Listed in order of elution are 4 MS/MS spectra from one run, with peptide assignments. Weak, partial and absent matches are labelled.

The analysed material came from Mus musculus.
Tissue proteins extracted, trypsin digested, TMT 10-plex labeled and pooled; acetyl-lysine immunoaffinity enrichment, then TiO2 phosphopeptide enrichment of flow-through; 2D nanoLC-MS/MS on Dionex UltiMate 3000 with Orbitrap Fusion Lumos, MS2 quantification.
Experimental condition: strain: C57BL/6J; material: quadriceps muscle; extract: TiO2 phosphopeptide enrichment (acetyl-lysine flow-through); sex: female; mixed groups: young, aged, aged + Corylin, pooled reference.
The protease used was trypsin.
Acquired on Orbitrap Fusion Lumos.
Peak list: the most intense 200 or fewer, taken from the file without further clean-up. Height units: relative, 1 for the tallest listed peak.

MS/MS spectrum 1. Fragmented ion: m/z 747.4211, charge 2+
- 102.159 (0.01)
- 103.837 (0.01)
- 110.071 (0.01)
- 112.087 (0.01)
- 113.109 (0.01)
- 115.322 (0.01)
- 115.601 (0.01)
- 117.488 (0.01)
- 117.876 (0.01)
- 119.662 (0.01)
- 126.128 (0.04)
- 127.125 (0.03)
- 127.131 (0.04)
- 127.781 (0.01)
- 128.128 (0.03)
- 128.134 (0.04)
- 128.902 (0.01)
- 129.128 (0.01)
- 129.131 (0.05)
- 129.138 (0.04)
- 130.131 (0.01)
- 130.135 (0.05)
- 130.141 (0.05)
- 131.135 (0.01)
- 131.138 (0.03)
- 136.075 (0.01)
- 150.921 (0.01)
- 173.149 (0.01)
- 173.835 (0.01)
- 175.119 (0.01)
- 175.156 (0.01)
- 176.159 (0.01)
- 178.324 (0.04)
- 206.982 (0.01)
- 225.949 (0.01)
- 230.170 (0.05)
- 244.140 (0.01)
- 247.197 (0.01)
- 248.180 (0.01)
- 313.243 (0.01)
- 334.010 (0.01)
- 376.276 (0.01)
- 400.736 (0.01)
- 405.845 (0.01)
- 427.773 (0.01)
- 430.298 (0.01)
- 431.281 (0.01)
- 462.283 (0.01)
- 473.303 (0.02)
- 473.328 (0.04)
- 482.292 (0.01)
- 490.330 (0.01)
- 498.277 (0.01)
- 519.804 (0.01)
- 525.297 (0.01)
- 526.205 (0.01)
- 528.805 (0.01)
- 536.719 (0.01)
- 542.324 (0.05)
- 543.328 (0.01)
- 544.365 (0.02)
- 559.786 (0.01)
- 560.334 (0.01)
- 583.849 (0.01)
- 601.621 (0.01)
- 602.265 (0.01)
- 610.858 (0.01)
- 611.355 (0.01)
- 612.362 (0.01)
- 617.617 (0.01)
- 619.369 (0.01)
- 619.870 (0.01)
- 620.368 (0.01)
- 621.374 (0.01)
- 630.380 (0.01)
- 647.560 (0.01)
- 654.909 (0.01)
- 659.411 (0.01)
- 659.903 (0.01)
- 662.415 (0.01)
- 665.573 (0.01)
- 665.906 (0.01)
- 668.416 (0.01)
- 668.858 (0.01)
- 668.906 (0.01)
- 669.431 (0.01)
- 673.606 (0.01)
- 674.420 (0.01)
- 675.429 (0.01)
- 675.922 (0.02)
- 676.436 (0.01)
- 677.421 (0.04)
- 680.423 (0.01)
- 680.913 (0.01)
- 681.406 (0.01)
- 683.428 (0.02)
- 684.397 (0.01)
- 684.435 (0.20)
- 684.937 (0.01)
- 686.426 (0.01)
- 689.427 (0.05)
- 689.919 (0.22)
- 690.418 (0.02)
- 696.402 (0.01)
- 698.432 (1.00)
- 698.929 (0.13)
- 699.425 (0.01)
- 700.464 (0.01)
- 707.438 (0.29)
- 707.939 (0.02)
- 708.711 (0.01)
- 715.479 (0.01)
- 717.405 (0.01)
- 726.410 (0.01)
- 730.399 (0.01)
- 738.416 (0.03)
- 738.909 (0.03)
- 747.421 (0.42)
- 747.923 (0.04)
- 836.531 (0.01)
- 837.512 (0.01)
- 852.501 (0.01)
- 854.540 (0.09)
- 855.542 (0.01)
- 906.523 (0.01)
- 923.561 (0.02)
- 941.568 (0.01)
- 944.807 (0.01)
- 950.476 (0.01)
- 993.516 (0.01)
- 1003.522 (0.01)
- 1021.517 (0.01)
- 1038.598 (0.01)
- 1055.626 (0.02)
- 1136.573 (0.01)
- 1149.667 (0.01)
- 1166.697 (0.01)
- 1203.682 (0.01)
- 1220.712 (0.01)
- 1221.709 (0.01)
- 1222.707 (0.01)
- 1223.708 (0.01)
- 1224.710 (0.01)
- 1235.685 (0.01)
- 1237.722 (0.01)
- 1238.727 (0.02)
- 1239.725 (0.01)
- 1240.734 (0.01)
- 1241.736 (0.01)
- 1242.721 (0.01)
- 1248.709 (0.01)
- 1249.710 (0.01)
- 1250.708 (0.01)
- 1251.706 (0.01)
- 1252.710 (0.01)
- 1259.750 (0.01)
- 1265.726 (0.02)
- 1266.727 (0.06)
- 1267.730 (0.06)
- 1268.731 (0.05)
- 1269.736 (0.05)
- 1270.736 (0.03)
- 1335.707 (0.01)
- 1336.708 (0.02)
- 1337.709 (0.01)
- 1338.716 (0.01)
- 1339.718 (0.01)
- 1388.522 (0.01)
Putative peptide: (+229.16)-SRS(+79.97)PGRAPK(+229.16)
Chance of being right: 99%
Other contenders: none in contention
Chemical formula: C55[13C]8H111N18[15N]2O19P
Theoretical neutral mass: 1492.8281 Da
Explained intensity: 57%
Fragment matches: [(376.28, "y1"), (473.33, "y2"), (544.37, "y3"), (700.46, "y4"), (854.54, "y6"), (427.77, "y6^2"), (473.30, "b2"), (950.48, "b6"), (1021.52, "b7"), (559.79, "b8^2"), (683.43, "y4-NH3"), (837.51, "y6-NH3"), (923.56, "y7-H3PO4"), (462.28, "y7-H3PO4^2"), (542.32, "b3-H3PO4"), (696.40, "b5-H3PO4"), (852.50, "b6-H3PO4"), (1003.52, "b7-H2O"), (993.52, "a7"), (698.43, "prec-H3PO4^2"), (738.42, "prec-H2O^2"), (738.91, "prec-NH3^2"), (747.42, "prec^2"), (112.09, "immonium R-NH3"), (230.17, "tag ion"), (126.13, "reporter"), (127.13, "reporter"), (127.13, "reporter"), (128.13, "reporter"), (128.13, "reporter"), (129.13, "reporter"), (129.13, "reporter"), (129.14, "reporter"), (130.13, "reporter"), (130.14, "reporter"), (130.14, "reporter"), (131.14, "reporter"), (131.14, "reporter"), (543.33, "b3-H3PO4 iso1"), (698.93, "prec-H3PO4^2 iso1"), (699.43, "prec-H3PO4^2 iso2"), (747.92, "prec^2 iso1"), (855.54, "y6 iso1")]

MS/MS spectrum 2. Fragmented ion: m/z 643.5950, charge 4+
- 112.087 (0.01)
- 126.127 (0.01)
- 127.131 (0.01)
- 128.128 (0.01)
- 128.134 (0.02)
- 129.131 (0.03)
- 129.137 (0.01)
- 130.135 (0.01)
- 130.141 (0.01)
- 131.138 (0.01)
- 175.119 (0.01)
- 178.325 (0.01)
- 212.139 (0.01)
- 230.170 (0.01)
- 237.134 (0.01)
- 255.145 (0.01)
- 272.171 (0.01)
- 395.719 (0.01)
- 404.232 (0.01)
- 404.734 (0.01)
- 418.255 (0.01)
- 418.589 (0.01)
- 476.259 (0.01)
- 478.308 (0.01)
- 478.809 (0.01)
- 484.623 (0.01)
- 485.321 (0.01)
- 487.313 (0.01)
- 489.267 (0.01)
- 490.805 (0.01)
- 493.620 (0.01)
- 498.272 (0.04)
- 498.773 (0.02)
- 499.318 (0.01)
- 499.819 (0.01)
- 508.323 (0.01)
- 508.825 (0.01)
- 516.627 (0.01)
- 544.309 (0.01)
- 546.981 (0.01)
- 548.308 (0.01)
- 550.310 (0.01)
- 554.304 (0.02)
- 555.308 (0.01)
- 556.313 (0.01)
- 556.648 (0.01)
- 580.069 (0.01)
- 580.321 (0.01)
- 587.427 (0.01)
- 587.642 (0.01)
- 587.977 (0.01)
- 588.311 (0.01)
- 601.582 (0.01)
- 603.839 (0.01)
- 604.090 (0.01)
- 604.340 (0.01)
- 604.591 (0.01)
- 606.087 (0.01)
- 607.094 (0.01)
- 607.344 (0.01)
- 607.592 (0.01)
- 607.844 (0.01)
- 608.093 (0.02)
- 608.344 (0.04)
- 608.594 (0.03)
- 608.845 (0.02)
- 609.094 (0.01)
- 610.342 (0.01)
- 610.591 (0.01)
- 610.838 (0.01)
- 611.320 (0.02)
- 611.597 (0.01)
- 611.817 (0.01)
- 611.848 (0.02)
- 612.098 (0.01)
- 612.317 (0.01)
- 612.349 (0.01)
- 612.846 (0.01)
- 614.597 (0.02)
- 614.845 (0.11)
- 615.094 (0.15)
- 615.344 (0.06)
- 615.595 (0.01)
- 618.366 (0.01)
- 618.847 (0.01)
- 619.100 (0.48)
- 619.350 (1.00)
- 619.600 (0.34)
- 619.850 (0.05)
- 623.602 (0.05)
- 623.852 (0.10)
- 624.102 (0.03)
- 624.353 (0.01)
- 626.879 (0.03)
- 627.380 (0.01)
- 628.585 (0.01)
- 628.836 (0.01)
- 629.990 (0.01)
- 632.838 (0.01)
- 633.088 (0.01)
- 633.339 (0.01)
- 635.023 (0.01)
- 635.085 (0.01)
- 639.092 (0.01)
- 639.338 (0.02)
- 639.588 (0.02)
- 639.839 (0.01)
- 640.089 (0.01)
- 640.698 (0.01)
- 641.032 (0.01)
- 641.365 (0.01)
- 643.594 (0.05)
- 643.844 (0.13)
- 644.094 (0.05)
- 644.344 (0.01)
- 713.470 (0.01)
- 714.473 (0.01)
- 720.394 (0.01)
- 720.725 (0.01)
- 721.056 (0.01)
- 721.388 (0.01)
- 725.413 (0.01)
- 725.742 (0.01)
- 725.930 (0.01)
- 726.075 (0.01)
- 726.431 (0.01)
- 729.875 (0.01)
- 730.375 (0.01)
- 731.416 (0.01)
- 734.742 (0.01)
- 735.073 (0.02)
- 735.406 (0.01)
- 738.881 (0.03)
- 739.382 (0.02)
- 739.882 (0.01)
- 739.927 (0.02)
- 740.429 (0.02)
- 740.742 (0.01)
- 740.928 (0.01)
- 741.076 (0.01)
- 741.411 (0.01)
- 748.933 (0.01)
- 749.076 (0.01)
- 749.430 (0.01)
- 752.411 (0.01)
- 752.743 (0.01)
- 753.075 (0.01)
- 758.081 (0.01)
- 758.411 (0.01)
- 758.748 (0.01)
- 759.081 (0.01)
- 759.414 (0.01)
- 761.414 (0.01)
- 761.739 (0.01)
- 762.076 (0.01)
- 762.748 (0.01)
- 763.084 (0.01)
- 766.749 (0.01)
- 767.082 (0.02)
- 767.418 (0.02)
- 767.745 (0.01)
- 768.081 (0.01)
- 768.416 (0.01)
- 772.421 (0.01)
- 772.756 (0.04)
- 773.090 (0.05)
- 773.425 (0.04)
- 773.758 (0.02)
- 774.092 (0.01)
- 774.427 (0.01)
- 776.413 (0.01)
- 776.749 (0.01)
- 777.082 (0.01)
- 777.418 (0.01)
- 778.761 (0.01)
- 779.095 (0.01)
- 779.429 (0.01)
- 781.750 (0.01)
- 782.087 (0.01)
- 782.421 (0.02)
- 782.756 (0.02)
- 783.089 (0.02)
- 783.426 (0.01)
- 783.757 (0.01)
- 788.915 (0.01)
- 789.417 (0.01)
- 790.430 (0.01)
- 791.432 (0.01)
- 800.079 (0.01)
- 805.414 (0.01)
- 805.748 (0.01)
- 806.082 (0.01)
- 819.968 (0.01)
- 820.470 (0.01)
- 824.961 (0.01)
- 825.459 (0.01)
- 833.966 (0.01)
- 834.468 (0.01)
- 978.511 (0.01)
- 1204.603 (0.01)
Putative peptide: (+229.16)-K(+229.16)GS(+79.97)GARPASPESTPRPGQPR
Chance of being right: 80%
Other contenders: (+229.16)-K(+229.16)GSGARPAS(+79.97)PESTPRPGQPR [10%]
Same sequence; the site is what is uncertain.
Fragment matches for the first candidate: [(175.12, "y1"), (272.17, "y2"), (554.30, "y5"), (404.23, "y7^2"), (498.27, "y9^2"), (611.32, "y11^2"), (738.88, "y14^2"), (587.64, "y17^3"), (587.43, "b1"), (548.31, "b6^2"), (788.92, "b11^2"), (255.15, "y2-NH3"), (790.43, "y7-NH3"), (395.72, "y7-NH3^2"), (978.51, "y9-NH3"), (489.27, "y9-H2O^2"), (1204.60, "y11-NH3"), (729.88, "y14-H2O^2"), (713.47, "b3-H3PO4"), (499.32, "b6-H3PO4^2"), (626.88, "b9-H3PO4^2"), (739.93, "b11-H3PO4^2"), (833.97, "b13-H3PO4^2"), (619.10, "prec-H3PO4^4"), (639.09, "prec-H2O^4"), (639.34, "prec-NH3^4"), (643.59, "prec^4"), (112.09, "immonium R-NH3"), (230.17, "tag ion"), (126.13, "reporter"), (127.13, "reporter"), (128.13, "reporter"), (128.13, "reporter"), (129.13, "reporter"), (129.14, "reporter"), (130.14, "reporter"), (130.14, "reporter"), (131.14, "reporter"), (404.73, "y7^2 iso1"), (498.77, "y9^2 iso1"), (499.82, "b6-H3PO4^2 iso1"), (555.31, "y5 iso1"), (587.98, "y17^3 iso1"), (588.31, "y17^3 iso2"), (611.82, "y11^2 iso1"), (612.32, "y11^2 iso2"), (619.35, "prec-H3PO4^4 iso1"), (619.60, "prec-H3PO4^4 iso2"), (619.85, "prec-H3PO4^4 iso3"), (627.38, "b9-H3PO4^2 iso1"), (639.59, "prec-NH3^4 iso1"), (639.84, "prec-NH3^4 iso2"), (640.09, "prec-NH3^4 iso3"), (643.84, "prec^4 iso1"), (644.09, "prec^4 iso2"), (644.34, "prec^4 iso3"), (714.47, "b3-H3PO4 iso1"), (730.38, "y14-H2O^2 iso1"), (739.38, "y14^2 iso1"), (739.88, "y14^2 iso2"), (740.43, "b11-H3PO4^2 iso1"), (740.93, "b11-H3PO4^2 iso2"), (789.42, "b11^2 iso1"), (791.43, "y7-NH3 iso1"), (834.47, "b13-H3PO4^2 iso1")]

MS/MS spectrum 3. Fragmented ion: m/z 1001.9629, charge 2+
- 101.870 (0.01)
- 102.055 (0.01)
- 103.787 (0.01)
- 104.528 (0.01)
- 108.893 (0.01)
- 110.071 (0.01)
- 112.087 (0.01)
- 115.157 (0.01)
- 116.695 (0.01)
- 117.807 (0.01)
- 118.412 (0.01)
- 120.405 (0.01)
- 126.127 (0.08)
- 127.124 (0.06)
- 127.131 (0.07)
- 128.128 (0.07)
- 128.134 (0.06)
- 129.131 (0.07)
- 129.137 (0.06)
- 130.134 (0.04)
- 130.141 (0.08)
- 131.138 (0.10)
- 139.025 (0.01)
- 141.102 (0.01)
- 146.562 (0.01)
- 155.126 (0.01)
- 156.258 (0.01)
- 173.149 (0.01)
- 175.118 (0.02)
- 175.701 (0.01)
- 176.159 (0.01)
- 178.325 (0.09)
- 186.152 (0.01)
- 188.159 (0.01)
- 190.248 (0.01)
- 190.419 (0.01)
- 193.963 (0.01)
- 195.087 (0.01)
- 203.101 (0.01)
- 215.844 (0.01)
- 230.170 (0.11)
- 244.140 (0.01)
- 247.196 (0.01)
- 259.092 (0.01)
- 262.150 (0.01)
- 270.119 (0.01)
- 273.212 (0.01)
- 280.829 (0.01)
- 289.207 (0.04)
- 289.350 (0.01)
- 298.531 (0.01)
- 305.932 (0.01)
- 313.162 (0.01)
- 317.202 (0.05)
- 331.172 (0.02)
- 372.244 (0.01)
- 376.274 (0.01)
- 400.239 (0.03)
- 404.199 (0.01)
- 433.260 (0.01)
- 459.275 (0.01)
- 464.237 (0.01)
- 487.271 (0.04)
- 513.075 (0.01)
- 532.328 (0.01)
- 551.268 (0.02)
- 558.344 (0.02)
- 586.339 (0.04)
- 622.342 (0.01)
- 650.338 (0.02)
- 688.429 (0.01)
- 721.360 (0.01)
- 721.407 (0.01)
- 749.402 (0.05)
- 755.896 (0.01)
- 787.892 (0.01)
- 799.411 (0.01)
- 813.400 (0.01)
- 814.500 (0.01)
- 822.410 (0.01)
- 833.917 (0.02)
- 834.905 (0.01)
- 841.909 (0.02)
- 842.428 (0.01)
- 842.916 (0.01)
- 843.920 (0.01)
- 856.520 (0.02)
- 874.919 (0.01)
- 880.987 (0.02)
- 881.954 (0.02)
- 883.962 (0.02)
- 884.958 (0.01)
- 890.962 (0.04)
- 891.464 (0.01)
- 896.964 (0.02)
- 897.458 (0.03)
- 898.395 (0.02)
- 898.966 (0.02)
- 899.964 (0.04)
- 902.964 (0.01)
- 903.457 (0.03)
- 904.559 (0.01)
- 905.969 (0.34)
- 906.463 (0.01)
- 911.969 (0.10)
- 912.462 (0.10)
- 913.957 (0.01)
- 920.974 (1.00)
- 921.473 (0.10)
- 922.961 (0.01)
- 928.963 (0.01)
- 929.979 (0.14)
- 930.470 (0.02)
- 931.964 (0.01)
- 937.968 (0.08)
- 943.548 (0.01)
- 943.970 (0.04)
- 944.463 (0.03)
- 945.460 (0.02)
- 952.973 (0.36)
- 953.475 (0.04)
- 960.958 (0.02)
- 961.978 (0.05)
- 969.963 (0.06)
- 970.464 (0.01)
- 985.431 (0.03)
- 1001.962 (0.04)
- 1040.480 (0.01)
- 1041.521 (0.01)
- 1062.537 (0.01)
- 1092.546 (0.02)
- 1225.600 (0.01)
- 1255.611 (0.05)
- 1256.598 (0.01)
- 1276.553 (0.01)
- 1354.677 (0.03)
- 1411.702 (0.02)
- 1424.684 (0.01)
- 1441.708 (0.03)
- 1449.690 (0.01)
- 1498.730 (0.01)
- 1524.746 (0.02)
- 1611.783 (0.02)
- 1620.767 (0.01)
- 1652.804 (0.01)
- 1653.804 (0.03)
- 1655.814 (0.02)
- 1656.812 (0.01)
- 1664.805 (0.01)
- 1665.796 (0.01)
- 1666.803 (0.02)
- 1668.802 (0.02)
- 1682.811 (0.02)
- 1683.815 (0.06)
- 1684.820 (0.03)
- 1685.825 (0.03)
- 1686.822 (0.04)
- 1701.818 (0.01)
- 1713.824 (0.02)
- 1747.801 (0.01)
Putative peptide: (+229.16)-SM(+15.99)SVYC(+45.99)SPAK(+229.16)S(+79.97)SR
Chance of being right: 95%
Other contenders: none in contention
Chemical formula: C74[13C]8H138N19[15N]2O28PS3
Theoretical neutral mass: 2001.9129 Da
Explained intensity: 37%
Fragment matches: [(175.12, "y1"), (262.15, "y2"), (1041.52, "y7"), (317.20, "b1"), (464.24, "b2"), (551.27, "b3"), (650.34, "b4"), (813.40, "b5"), (787.89, "b10^2"), (244.14, "y2-H2O"), (331.17, "y3-H3PO4"), (688.43, "y4-H3PO4"), (856.52, "y6-H3PO4"), (943.55, "y7-H3PO4"), (1092.55, "y8-H3PO4"), (1255.61, "y9-H3PO4"), (1354.68, "y10-H3PO4"), (1441.71, "y11-H3PO4"), (721.36, "y11-H3PO4^2"), (400.24, "b2-CH4SO"), (487.27, "b3-CH4SO"), (586.34, "b4-CH4SO"), (749.40, "b5-CH4SO"), (898.40, "b6-CH4SO"), (985.43, "b7-CH4SO"), (822.41, "b11-H3PO4^2"), (289.21, "a1"), (622.34, "a4"), (952.97, "prec-H3PO4^2"), (969.96, "prec-CH4SO^2"), (1001.96, "prec^2"), (112.09, "immonium R-NH3"), (230.17, "tag ion"), (126.13, "reporter"), (127.12, "reporter"), (127.13, "reporter"), (128.13, "reporter"), (128.13, "reporter"), (129.13, "reporter"), (129.14, "reporter"), (130.13, "reporter"), (130.14, "reporter"), (131.14, "reporter"), (953.48, "prec-H3PO4^2 iso1"), (970.46, "prec-CH4SO^2 iso1")]

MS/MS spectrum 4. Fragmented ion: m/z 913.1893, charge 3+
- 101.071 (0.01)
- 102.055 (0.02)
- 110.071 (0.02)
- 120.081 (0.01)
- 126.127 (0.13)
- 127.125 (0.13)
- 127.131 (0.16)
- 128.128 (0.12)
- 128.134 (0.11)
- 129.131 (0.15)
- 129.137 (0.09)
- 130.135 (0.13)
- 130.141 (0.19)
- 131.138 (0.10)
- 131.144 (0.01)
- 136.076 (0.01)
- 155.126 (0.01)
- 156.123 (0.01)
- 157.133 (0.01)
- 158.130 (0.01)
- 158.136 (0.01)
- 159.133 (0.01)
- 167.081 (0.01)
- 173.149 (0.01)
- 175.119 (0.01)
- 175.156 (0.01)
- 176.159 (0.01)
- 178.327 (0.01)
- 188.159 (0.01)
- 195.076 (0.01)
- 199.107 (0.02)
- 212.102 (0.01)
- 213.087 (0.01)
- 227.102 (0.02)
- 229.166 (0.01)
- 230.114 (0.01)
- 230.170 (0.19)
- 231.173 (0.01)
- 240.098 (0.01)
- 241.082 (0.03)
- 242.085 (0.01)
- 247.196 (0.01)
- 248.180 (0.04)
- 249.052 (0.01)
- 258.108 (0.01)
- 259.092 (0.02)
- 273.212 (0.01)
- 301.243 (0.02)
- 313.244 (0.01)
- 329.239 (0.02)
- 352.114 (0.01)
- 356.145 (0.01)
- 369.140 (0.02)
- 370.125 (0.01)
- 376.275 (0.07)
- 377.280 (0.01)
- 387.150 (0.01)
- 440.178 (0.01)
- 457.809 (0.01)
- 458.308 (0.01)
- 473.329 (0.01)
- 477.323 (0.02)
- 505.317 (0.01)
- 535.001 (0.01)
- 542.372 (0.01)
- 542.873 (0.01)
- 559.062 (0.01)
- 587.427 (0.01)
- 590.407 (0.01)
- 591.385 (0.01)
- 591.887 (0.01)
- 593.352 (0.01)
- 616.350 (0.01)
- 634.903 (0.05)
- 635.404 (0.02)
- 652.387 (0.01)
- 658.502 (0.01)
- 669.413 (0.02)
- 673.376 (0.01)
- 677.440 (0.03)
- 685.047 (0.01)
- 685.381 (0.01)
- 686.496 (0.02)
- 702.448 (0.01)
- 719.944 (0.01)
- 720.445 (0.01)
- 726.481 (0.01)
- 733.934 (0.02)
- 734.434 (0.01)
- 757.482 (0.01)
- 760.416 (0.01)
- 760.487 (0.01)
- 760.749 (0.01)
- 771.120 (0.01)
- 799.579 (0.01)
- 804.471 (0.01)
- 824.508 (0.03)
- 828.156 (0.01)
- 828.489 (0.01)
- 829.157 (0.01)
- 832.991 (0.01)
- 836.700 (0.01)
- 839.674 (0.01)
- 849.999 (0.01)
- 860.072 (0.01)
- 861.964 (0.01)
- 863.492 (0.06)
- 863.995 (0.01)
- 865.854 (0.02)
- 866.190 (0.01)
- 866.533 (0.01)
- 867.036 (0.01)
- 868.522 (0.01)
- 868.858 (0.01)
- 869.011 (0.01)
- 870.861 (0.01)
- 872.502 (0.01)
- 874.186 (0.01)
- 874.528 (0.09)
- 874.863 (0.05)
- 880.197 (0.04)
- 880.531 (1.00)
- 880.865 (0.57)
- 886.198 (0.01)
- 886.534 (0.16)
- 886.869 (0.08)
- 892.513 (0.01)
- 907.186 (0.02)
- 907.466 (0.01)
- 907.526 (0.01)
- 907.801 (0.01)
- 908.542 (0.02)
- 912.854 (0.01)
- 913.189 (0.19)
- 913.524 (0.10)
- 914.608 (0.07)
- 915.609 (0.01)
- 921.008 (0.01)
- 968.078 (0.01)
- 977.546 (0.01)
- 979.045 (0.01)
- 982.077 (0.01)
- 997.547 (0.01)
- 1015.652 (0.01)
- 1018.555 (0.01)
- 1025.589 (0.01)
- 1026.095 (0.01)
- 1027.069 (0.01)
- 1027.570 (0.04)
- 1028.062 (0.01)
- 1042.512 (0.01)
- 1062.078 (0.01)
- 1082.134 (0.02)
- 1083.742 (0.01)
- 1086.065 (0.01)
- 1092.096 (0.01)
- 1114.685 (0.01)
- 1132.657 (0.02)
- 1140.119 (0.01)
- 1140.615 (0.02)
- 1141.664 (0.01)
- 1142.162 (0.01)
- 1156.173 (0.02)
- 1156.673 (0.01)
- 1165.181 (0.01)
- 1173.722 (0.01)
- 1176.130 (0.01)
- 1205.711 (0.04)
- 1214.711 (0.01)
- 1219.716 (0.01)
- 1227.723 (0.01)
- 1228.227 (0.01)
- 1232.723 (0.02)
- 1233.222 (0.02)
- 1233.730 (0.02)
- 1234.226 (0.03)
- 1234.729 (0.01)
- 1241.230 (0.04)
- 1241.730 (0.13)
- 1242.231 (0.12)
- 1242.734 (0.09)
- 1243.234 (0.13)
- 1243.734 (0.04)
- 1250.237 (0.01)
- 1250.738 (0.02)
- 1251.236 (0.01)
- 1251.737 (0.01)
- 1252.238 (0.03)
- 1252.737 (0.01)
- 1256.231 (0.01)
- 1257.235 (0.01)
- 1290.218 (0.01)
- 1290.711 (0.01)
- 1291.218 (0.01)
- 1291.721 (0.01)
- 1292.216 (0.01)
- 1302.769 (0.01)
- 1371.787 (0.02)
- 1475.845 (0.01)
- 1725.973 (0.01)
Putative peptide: (+229.16)-VK(+229.16)IDTSAES(+79.97)SK(+229.16)FSLTK(+229.16)
Chance of being right: 95%
Other contenders: none in contention
Chemical formula: C108[13C]16H210N23[15N]4O38P
Theoretical neutral mass: 2736.5486 Da
Explained intensity: 62%
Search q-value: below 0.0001
Fragment matches: [(376.28, "y1"), (477.32, "y2"), (590.41, "y3"), (677.44, "y4"), (824.51, "y5"), (591.39, "y6^2"), (634.90, "y7^2"), (861.96, "y11^2"), (329.24, "b1"), (686.50, "b2"), (799.58, "b3"), (457.81, "b4^2"), (1015.65, "b5"), (1173.72, "b7"), (1302.77, "b8"), (669.41, "y8-H3PO4^2"), (733.93, "y9-H3PO4^2"), (1725.97, "y12-H3PO4"), (863.49, "y12-H3PO4^2"), (921.01, "y13-H3PO4^2"), (977.55, "y14-H3PO4^2"), (1156.17, "y15-H3PO4^2"), (1371.79, "b9-H3PO4"), (908.54, "b11-H3PO4^2"), (982.08, "b12-H3PO4^2"), (1025.59, "b13-H3PO4^2"), (1082.13, "b14-H3PO4^2"), (1132.66, "b15-H3PO4^2"), (301.24, "a1"), (658.50, "a2"), (880.53, "prec-H3PO4^3"), (907.19, "prec-H2O^3"), (913.19, "prec^3"), (102.06, "immonium E"), (120.08, "immonium F"), (230.17, "tag ion"), (126.13, "reporter"), (127.13, "reporter"), (127.13, "reporter"), (128.13, "reporter"), (128.13, "reporter"), (129.13, "reporter"), (129.14, "reporter"), (130.14, "reporter"), (130.14, "reporter"), (131.14, "reporter"), (131.14, "reporter"), (231.17, "tag ion iso1"), (377.28, "y1 iso1"), (458.31, "b4^2 iso1"), (591.89, "y6^2 iso1"), (635.40, "y7^2 iso1"), (734.43, "y9-H3PO4^2 iso1"), (864.00, "y12-H3PO4^2 iso1"), (880.87, "prec-H3PO4^3 iso1"), (907.53, "prec-H2O^3 iso1"), (913.52, "prec^3 iso1"), (1026.10, "b13-H3PO4^2 iso1"), (1156.67, "y15-H3PO4^2 iso1")]